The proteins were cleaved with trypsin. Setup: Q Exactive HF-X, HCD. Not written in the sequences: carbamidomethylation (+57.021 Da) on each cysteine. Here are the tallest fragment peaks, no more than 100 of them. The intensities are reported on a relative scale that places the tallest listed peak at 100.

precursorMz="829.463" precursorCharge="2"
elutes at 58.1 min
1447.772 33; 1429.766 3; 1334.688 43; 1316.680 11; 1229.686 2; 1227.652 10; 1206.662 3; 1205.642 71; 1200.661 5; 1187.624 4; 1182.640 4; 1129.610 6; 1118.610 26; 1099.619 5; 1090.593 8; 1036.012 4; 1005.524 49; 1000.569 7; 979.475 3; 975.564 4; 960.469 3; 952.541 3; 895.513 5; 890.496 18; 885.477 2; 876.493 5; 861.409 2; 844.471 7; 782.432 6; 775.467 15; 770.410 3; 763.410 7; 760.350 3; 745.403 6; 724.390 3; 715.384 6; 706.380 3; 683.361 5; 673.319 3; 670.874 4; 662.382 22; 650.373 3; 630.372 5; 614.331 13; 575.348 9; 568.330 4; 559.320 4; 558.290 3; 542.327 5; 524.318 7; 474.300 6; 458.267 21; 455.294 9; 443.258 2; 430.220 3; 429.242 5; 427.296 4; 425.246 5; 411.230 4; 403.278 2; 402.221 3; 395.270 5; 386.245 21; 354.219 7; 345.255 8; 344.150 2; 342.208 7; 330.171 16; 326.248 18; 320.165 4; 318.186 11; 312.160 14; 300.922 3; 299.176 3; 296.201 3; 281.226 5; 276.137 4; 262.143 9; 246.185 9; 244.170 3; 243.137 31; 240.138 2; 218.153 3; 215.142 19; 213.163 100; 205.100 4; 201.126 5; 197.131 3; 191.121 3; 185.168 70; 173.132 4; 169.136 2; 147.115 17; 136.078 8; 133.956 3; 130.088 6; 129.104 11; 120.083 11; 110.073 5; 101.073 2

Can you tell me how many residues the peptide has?
Length: 15 residues.

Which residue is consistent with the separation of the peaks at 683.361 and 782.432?
The gap amounts to 99.071; the matching residue is valine (V) at residue mass 99.068.

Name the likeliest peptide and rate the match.
FGLIHDVLGFTPVDK
Probability: 99%

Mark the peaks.
110.073 → imm H
120.083 → imm F
129.104 → y(1)-18
130.088 → y(1)-17
147.115 → y(1)
205.100 → b(2)
262.143 → y(2)
318.186 → b(3)
458.267 → y(4)
559.320 → y(5)
568.330 → b(5)
614.331 → y(11)(2+)
670.874 → y(12)(2+)
683.361 → b(6)
706.380 → y(6)
745.403 → y(7)-18
763.410 → y(7)
782.432 → b(7)
876.493 → y(8)
895.513 → b(8)
952.541 → b(9)
975.564 → y(9)
1090.593 → y(10)
1099.619 → b(10)
1182.640 → b(11)-18
1200.661 → b(11)
1227.652 → y(11)